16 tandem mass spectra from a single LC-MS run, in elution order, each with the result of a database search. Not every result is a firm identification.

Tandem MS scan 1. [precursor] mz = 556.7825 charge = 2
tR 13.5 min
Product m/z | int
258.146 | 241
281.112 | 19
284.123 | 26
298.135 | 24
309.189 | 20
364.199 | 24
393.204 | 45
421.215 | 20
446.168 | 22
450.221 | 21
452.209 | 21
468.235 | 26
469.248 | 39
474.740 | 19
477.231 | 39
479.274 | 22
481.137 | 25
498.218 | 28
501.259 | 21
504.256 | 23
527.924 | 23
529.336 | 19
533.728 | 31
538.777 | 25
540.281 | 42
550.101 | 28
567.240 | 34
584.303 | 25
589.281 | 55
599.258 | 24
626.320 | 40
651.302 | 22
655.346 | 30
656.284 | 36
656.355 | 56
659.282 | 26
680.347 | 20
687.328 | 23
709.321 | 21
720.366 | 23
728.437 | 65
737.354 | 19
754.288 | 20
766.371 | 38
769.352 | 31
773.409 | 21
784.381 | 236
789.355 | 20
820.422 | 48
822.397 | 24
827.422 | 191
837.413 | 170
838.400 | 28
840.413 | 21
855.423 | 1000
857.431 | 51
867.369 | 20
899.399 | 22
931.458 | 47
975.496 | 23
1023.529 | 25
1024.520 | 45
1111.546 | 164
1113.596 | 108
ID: KAEGTAPEAPAA - 75%; else anything else - 25%
Measured neutral mass: 1111.550 Da
Peak labels:
- b9, 855.423
- y3, 258.146
- b8, 784.381
- b9-H2O, 837.413
- b6-H2O, 540.281
- y7, 626.320
- b5-H2O, 469.248
- b8-H2O, 766.371
- b7, 655.346
- b9-NH3, 838.400
- b10-NH3^2+, 468.235
- b11, 1023.529

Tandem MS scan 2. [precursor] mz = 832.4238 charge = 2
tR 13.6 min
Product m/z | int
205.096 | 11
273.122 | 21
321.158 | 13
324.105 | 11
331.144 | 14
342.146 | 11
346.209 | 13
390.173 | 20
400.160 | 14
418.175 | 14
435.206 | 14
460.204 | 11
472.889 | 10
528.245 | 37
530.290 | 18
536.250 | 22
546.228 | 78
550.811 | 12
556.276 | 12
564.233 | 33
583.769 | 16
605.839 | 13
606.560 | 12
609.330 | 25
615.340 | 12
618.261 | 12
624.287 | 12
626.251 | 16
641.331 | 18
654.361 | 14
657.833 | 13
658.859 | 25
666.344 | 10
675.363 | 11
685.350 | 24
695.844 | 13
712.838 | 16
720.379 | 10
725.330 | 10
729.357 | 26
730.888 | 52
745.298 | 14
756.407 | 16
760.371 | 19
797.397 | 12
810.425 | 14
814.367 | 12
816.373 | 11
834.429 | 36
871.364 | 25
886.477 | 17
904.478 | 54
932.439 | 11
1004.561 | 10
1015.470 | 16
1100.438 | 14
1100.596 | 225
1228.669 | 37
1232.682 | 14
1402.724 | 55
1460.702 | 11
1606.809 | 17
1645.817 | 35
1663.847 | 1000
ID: GFGSSQPVASNK[Carbamidomethyl]TAAGK - 70%; else anything else - 30%
Measured neutral mass: 1662.833 Da
Peak labels:
- y11, 1100.596
- b6-H2O, 546.228
- y14, 1402.724
- y9, 904.478
- y12, 1228.669
- b6, 564.233
- b8, 760.371
- y16, 1606.809
- y9-H2O, 886.477
- b4-H2O, 331.144
- b5-H2O, 418.175
- y12-H2O^2+, 605.839
- y4, 346.209
- y11^2+, 550.811
- y6-NH3, 615.340
- b9-NH3, 814.367
- b2, 205.096
- b15, 1460.702

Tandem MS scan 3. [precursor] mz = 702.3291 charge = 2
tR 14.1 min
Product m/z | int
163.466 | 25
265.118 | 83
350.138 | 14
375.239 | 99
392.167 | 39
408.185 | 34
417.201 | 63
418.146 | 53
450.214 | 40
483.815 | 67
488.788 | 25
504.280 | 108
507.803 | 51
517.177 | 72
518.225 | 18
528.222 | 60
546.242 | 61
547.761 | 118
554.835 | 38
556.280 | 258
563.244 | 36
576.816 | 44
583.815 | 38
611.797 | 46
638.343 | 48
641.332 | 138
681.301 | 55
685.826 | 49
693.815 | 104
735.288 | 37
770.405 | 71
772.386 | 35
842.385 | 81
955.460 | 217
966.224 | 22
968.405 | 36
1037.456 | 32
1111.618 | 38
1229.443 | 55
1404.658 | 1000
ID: YEGVNAEHETVR - 99%
PTMs: none; Calculated monoisotopic mass: 1402.6477 Da; Mass error: -2.9 ppm; Measured neutral mass: 1402.644 Da; Termini: one end was not made by the enzyme
Peak labels:
- y10^2+, 556.280
- y8, 955.460
- y5, 641.332
- y10-NH3^2+, 547.761
- y4, 504.280
- precursor-NH3^2+, 693.815
- y3, 375.239
- a2, 265.118
- y11-H2O^2+, 611.797
- b5, 563.244
- b3, 350.138

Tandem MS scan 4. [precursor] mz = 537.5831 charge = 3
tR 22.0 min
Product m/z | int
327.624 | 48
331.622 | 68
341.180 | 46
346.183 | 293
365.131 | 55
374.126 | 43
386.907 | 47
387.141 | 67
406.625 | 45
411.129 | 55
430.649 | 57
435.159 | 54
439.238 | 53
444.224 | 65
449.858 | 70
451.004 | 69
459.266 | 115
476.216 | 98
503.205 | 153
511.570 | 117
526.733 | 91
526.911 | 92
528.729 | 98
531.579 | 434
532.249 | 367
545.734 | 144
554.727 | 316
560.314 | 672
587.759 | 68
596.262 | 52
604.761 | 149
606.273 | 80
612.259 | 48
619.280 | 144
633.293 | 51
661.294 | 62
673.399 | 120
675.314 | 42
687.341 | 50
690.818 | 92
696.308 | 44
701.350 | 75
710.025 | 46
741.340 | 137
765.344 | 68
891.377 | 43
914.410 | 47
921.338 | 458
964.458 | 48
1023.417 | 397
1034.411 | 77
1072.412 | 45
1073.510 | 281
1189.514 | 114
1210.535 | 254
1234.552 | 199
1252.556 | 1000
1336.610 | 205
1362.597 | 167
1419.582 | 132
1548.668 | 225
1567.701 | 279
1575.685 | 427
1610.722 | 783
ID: ETKPADEELTLGNR + a calcium ion in place of two protons (+37.947 Da) (site open) - 90%
Measured neutral mass: 1609.727 Da
Peak labels:
- y11, 1252.556
- precursor, 1610.722
- y5, 560.314
- precursor-H2O^3+, 531.579
- y3, 346.183
- y11-H2O, 1234.552
- y13^2+, 741.340
- b13-NH3, 1419.582
- y6, 673.399
- y4, 459.266
- y8-H2O^2+, 476.216
- y12^2+, 690.818
- b9-NH3, 1034.411
- b11^2+, 633.293
- b3-H2O, 341.180

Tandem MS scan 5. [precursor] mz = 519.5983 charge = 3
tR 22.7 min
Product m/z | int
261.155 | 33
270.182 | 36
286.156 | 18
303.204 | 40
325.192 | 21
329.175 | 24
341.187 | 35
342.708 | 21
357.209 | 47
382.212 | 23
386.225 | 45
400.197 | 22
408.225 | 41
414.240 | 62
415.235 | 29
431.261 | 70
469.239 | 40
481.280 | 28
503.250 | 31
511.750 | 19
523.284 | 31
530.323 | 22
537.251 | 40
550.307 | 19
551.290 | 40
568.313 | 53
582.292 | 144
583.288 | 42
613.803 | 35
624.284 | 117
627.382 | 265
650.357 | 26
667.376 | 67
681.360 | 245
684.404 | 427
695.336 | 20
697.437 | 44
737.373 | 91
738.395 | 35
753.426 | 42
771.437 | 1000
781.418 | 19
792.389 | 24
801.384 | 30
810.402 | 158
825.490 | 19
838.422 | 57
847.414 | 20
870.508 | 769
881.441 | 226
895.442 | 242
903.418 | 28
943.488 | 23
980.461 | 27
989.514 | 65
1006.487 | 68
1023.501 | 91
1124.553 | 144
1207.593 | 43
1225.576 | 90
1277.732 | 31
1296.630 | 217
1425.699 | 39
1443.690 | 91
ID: IFATTQGTLSHAN[Ammonia-loss]GR - 70%; else anything else - 30%
Measured neutral mass: 1555.773 Da
Peak labels:
- y9, 895.442
- y13, 1296.630
- y11, 1124.553
- y6, 624.284
- y14, 1443.690
- y7, 737.373
- y10, 1023.501
- y12, 1225.576
- y10-NH3, 1006.487
- y8, 838.422
- y12-H2O, 1207.593
- y5, 537.251
- y14-H2O, 1425.699
- b2, 261.155
- y10-H2O^2+, 503.250
- b4-H2O, 415.235
- y4, 400.197

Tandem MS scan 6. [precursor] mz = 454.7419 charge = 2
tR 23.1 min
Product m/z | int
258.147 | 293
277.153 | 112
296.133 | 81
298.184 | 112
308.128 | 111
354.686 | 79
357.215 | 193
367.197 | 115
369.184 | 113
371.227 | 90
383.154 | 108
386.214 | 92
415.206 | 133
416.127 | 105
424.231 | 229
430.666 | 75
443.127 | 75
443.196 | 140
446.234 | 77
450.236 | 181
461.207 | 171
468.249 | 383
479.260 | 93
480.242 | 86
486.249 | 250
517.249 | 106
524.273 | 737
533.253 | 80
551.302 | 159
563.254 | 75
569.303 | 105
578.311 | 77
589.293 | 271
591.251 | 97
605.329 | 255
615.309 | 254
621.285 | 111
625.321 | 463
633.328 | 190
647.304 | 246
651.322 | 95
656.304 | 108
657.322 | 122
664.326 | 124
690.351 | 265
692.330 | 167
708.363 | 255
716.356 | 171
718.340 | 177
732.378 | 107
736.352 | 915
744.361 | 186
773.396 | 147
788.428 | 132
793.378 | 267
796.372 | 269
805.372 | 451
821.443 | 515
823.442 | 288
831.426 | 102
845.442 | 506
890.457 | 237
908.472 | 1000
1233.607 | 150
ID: SLT[Dehydrated]TTFEK - 90%
PTMs: dehydration on T3; Calculated monoisotopic mass: 907.4651 Da; Mass error: +4.6 ppm; Measured neutral mass: 907.469 Da
Peak labels:
- precursor, 908.472
- y4, 524.273
- y7, 821.443
- y5, 625.321
- b5-H2O, 468.249
- y2-H2O, 258.147
- y6-H2O, 690.351
- a6, 605.329
- y6, 708.363
- b6-H2O, 615.309
- b5, 486.249
- b6, 633.328
- b7-H2O, 744.361
- b4-H2O, 367.197
- y6^2+, 354.686
- precursor-NH3^2+, 446.234

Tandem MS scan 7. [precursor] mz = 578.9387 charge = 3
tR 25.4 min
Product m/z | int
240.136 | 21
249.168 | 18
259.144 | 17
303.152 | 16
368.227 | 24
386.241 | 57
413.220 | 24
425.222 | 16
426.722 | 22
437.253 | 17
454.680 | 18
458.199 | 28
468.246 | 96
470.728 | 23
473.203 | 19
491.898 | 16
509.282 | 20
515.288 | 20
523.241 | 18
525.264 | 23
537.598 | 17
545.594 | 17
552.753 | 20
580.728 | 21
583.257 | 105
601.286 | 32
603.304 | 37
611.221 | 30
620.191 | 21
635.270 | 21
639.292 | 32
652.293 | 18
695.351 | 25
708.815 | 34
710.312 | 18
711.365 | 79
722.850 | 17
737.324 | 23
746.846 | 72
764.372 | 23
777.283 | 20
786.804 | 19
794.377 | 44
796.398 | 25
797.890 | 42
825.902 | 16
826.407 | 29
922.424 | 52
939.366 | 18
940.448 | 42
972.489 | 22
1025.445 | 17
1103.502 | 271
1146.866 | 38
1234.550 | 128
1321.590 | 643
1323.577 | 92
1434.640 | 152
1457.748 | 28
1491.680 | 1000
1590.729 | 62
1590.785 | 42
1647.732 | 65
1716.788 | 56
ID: SGVGISMYNDKN[Deamidated]GYTK - 98%
PTMs: deamidation on N12; Calculated monoisotopic mass: 1733.7931 Da; Mass error: +0.7 ppm; Measured neutral mass: 1733.794 Da
Peak labels:
- y13, 1491.680
- y11, 1321.590
- y9, 1103.502
- y12, 1434.640
- y10, 1234.550
- y4, 468.246
- y6, 711.365
- y14, 1590.729
- y8-H2O, 922.424
- y8, 940.448
- y12-H2O^2+, 708.815
- y7, 826.407
- y8^2+, 470.728
- y13-H2O^2+, 737.324
- internal-NDKN[Deamidated], 473.203
- y11-H2O^2+, 652.293

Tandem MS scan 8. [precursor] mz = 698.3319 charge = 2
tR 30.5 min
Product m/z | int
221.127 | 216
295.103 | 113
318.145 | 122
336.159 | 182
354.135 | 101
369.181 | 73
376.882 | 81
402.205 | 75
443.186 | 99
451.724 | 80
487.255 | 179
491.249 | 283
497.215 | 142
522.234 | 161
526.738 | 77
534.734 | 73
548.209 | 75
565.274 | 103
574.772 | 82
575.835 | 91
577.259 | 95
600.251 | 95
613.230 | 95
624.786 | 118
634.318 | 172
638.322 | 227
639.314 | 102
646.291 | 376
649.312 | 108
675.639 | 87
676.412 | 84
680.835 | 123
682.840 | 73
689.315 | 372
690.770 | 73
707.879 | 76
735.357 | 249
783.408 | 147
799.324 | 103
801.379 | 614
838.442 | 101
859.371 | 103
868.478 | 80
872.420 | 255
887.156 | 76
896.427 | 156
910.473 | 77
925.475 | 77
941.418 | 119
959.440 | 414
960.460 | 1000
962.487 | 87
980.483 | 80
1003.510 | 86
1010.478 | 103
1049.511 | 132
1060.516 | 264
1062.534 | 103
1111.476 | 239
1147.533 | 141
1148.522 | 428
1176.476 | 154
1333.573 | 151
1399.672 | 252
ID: TFSTSAYFENTK - 99%
PTMs: none; Calculated monoisotopic mass: 1394.6354 Da; Mass error: +9.9 ppm; Measured neutral mass: 1394.649 Da; Termini: one end was not made by the enzyme
Peak labels:
- y6, 801.379
- y8, 959.440
- precursor-H2O^2+, 689.315
- y4, 491.249
- y9, 1060.516
- y7, 872.420
- y5, 638.322
- a2, 221.127
- b3, 336.159
- y9-NH3^2+, 522.234
- y10, 1147.533
- b3-H2O, 318.145
- y8-H2O, 941.418
- y10-H2O^2+, 565.274
- b6-H2O, 577.259

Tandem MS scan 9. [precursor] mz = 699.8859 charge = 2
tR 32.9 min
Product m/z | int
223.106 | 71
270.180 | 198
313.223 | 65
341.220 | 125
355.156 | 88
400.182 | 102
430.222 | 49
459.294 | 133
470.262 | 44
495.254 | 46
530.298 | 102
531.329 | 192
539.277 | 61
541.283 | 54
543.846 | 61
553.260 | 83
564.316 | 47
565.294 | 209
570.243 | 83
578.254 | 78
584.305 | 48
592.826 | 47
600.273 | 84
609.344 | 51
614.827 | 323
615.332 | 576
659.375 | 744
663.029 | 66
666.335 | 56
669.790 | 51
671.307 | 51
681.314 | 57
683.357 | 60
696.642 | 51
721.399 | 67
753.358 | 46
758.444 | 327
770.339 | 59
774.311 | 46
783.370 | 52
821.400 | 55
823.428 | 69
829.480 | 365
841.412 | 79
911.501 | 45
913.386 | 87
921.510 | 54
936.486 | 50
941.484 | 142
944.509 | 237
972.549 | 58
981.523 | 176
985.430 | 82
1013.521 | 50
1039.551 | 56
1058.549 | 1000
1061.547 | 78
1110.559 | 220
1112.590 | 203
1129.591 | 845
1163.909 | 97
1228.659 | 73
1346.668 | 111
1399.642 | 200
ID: GIVANN[Deamidated]AVEAVAAAK - 98%
PTMs: deamidation on N6; Calculated monoisotopic mass: 1397.7514 Da; Mass error: +4.1 ppm; Measured neutral mass: 1397.757 Da
Peak labels:
- y11, 1058.549
- y12, 1129.591
- y7, 659.375
- y9, 829.480
- y8, 758.444
- y13^2+, 614.827
- y10, 944.509
- y12^2+, 565.294
- b3, 270.180
- y5, 459.294
- b4, 341.220
- internal-VANN[Deamidated], 400.182
- b6-NH3, 553.260
- y13, 1228.659
- a4, 313.223
- b11, 1039.551

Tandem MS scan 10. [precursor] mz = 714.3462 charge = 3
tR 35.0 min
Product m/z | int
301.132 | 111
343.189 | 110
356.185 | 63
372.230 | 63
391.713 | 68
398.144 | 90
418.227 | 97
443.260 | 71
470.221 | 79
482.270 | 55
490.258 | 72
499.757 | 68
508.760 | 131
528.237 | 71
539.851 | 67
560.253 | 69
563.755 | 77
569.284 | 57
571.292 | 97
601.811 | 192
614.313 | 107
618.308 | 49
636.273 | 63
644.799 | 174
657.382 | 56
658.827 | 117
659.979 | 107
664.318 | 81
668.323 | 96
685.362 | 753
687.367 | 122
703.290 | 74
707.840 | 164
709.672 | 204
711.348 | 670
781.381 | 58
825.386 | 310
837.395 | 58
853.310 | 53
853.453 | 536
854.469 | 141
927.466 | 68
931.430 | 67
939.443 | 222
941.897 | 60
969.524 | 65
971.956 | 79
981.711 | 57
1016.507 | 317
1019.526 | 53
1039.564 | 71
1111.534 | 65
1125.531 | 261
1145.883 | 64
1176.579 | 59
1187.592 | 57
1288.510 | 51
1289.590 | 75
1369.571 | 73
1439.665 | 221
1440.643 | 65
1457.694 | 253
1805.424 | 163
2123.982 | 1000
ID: K[Carbamidomethyl]SVANGAPAYWNNPYFER - 70%; else anything else - 30%
Measured neutral mass: 2140.017 Da
Peak labels:
- b7, 685.362
- y5, 711.348
- b9, 853.453
- b10, 1016.507
- y6, 825.386
- y8, 1125.531
- y7, 939.443
- y11-NH3, 1439.665
- b11^2+, 601.811
- y9^2+, 644.799
- b10^2+, 508.760
- b12^2+, 658.827
- internal-WN, 301.132
- b7^2+, 343.189
- b9-H2O^2+, 418.227
- b7-NH3, 668.323
- y7^2+, 470.221
- b4, 443.260
- b10-H2O^2+, 499.757
- b8^2+, 391.713
- y9-NH3^2+, 636.273
- b3, 372.230
- b15-NH3^2+, 837.395

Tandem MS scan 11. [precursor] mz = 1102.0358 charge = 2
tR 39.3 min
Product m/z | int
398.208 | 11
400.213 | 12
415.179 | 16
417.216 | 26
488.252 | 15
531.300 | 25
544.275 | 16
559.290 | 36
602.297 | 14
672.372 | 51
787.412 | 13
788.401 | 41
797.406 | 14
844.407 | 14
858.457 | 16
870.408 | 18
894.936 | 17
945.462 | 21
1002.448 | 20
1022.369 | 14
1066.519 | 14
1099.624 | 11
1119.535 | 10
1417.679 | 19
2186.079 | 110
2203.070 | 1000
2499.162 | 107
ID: AMITAALN[Deamidated]GELDNVEYVNHK - 75%; else AMITAALNGELDN[Deamidated]VEYVNHK - 5%; else anything else - 20%
Measured neutral mass: 2202.057 Da
Peak labels for the leading candidate:
- precursor, 2203.070
- b7, 672.372
- b6, 559.290
- b4, 417.216
- b5, 488.252
- y19^2+, 1066.519

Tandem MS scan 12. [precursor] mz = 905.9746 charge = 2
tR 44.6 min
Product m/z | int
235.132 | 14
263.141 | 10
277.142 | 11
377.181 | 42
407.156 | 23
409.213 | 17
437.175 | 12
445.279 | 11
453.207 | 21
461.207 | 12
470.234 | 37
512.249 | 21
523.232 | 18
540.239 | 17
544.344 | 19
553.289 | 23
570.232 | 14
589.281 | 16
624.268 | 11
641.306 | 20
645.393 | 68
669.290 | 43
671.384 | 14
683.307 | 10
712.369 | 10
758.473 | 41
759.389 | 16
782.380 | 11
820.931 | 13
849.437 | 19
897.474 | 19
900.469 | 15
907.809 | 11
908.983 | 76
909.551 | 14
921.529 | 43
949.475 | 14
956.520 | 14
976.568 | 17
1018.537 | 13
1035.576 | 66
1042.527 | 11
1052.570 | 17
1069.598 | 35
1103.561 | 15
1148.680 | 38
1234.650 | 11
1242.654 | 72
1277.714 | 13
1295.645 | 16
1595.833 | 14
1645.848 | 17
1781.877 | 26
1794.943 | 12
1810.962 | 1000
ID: LGNNAVTTK[Carbamidomethyl]LFWDKF - 40%; else anything else - 60%
Measured neutral mass: 1809.935 Da
Peak labels:
- precursor, 1810.962
- y9, 1242.654
- b5, 470.234
- b10, 1069.598
- b5-NH3, 453.207
- precursor-NH3^2+, 897.474
- y14^2+, 849.437
- y3, 409.213
- b14, 1645.848
- b10-NH3, 1052.570
- b13^2+, 759.389
- b9, 956.520
- y13^2+, 820.931

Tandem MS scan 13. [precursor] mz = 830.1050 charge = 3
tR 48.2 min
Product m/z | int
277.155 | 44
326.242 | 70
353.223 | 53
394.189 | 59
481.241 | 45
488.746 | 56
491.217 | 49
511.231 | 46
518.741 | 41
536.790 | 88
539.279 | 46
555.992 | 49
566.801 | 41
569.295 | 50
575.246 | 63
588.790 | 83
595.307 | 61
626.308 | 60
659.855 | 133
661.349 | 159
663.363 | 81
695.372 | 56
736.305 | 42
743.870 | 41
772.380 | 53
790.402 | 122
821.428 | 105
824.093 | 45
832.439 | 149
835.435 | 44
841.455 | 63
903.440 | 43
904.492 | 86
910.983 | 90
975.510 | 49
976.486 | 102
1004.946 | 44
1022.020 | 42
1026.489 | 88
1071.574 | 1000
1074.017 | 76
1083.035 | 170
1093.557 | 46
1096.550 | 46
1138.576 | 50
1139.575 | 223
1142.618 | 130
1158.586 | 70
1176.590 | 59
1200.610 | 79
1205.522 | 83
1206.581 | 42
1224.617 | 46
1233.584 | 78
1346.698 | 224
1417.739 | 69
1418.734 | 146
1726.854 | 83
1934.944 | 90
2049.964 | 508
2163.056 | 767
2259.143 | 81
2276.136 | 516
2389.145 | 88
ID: VLLLDDNGNVTLGAPAIEGASVEAK and a sodium ion in place of a proton (+21.982 Da), position not fixed by the fragments - 40%; else anything else - 60%
Measured neutral mass: 2487.293 Da
Peak labels:
- y11, 1071.574
- y22, 2163.056
- y23, 2276.136
- y21, 2049.964
- b13, 1346.698
- y7, 661.349
- y12, 1142.618
- y8, 790.402
- b9, 976.486
- y20, 1934.944
- y23-NH3, 2259.143
- b3, 326.242
- b11-H2O, 1158.586
- b14, 1417.739
- b11, 1176.590
- y8-H2O, 772.380
- y23^2+, 1138.576
- precursor-H2O^3+, 824.093

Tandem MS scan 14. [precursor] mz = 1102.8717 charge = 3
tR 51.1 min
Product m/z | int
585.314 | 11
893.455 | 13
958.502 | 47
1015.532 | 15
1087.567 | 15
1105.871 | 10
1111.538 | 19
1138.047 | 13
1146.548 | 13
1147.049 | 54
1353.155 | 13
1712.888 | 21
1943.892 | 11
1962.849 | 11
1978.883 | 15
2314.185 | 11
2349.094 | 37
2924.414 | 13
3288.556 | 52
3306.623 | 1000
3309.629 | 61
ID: IGMTSIFDEN[Deamidated]GKNIPC[Carbamidomethyl]TVIEAGPC[Carbamidomethyl]VVTQVR - 40%; else IGMTSIFDENGKN[Deamidated]IPC[Carbamidomethyl]TVIEAGPC[Carbamidomethyl]VVTQVR - 10%; else anything else - 50%
Measured neutral mass: 3305.593 Da
Peak labels for the leading candidate:
- precursor, 3306.623
- y8, 958.502
- b22, 2349.094
- y9, 1015.532
- b25^2+, 1353.155
- b21-NH3^2+, 1138.047
- b21^2+, 1146.548
- y16^2+, 893.455
- b6-H2O, 585.314

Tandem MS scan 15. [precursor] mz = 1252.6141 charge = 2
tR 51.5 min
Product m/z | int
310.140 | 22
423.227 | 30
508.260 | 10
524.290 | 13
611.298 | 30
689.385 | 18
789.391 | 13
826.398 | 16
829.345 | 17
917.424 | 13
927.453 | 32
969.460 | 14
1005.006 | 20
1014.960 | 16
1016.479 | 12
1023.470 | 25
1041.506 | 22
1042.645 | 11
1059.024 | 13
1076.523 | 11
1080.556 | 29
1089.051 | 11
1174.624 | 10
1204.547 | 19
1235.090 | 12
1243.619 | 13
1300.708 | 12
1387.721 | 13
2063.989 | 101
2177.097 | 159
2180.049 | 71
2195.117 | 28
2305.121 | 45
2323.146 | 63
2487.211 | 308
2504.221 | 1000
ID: YLTNVLMHSLQNYTNTSTIQY - 45%; else YLTNVIMHSLQNYTNTSTIQY - 45%
Measured neutral mass: 2503.214 Da
Peak labels for the leading candidate:
- precursor, 2504.221
- b19-H2O, 2177.097
- b18-H2O, 2063.989
- b20, 2323.146
- b20-H2O, 2305.121
- y8, 927.453
- y3, 423.227
- y5, 611.298
- b19, 2195.117
- y2, 310.140
- b18^2+, 1041.506
- y10, 1204.547
- y7, 826.398
- b13^2+, 789.391
- precursor-H2O^2+, 1243.619
- b19-H2O^2+, 1089.051

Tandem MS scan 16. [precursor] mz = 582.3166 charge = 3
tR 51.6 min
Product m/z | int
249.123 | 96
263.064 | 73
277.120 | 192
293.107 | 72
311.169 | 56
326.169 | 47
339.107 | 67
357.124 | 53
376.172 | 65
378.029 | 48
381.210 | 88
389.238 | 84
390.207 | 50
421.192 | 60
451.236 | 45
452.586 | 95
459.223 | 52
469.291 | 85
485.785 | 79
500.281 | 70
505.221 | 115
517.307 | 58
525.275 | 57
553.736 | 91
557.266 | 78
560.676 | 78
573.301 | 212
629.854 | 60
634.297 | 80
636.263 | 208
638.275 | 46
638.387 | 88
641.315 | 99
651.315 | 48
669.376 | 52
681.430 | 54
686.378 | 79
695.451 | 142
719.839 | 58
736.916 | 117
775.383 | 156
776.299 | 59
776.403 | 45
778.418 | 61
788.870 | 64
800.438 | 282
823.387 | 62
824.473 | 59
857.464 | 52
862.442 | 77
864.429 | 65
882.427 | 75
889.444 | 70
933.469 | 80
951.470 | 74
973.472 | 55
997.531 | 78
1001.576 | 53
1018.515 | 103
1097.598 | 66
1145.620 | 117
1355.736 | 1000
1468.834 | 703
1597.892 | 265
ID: FELPIKELEEQLEK - 99%
PTMs: none; Calculated monoisotopic mass: 1743.9295 Da; Mass error: -0.9 ppm; Measured neutral mass: 1743.928 Da; Termini: one end was not made by the enzyme
Peak labels:
- y11, 1355.736
- y12, 1468.834
- y13, 1597.892
- y9^2+, 573.301
- b2, 277.120
- y6, 775.383
- y9, 1145.620
- a2, 249.123
- y11^3+, 452.586
- y3, 389.238
- b8^2+, 485.785
- y4-NH3, 500.281
- y10^2+, 629.854
- y4, 517.307
- y11-H2O^2+, 669.376
- b7, 857.464
- b3, 390.207

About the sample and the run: Species of origin: Flavobacterium johnsoniae. Membranes pelleted by ultracentrifugation, inner membrane solubilized with N-lauroylsarcosine; FASP trypsin digestion; nanoElute2 60 min gradient, C18 25 cm column; timsTOF Pro PASEF; PEAKS label-free quantification. The protease used was trypsin. Instrument | timsTOF Pro.